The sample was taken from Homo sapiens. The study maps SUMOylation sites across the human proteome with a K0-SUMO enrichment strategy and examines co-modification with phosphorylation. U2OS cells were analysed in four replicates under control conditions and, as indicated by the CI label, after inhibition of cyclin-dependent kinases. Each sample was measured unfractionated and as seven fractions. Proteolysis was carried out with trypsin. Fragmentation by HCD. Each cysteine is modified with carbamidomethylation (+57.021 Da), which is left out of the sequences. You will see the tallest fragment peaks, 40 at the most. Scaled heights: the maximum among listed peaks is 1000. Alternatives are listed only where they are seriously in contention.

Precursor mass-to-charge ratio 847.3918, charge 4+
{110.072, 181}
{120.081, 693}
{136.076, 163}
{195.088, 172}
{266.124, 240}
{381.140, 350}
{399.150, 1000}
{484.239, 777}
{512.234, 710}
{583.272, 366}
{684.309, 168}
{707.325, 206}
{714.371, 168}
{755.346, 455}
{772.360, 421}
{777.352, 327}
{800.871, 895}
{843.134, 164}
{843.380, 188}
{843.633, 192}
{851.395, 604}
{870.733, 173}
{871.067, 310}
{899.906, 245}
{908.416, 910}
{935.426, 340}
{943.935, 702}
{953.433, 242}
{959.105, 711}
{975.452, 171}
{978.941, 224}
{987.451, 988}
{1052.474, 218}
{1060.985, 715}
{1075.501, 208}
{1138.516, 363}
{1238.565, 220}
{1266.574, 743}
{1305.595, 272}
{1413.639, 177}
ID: (-17.03)-QETGIAGHPTYQFSANTGPAHYMTEGHLTMR (confidence 99%)
Elemental formula: C147H216N42O47S2; Theoretical neutral mass: 3385.5244 Da; Precursor error: +4.0 ppm; Share of listed intensity explained: 94%; Source protein: Dual specificity tyrosine-phosphorylation-regulated kinase 1A (DYRK1A, Q13627); Neutral mass: 3385.538 Da; Residues the ladder does not order: Q1-G4, G7-H8, P9-T10, P19-H21, M23-E25, G26-R31
What each peak is:
110.072 H immonium
120.081 F immonium
136.076 Y immonium
195.088 int. GH
266.124 int. AGH
381.140 b(4)-H2O
399.150 b(4)
484.239 a(5)
512.234 b(5)
583.272 b(6)
707.325 b(13)^2+
714.371 y(6)
772.360 y(13)^2+
777.352 b(8)
800.871 y(14)^2+
843.134 precursor-NH3^4+
843.380 b(16)^2+
851.395 y(15)^2+
870.733 y(23)^3+
871.067 y(23)^3+ isotope
899.906 y(16)-NH3^2+
908.416 y(16)^2+
935.426 y(25)^3+
943.935 y(17)^2+
959.105 y(26)^3+
975.452 b(10)
978.941 y(18)-NH3^2+
987.451 y(18)^2+
1052.474 y(19)-NH3^2+
1060.985 y(19)^2+
1075.501 y(9)
1138.516 b(11)
1238.565 y(10)
1266.574 b(12)
1305.595 y(23)^2+
1413.639 b(13)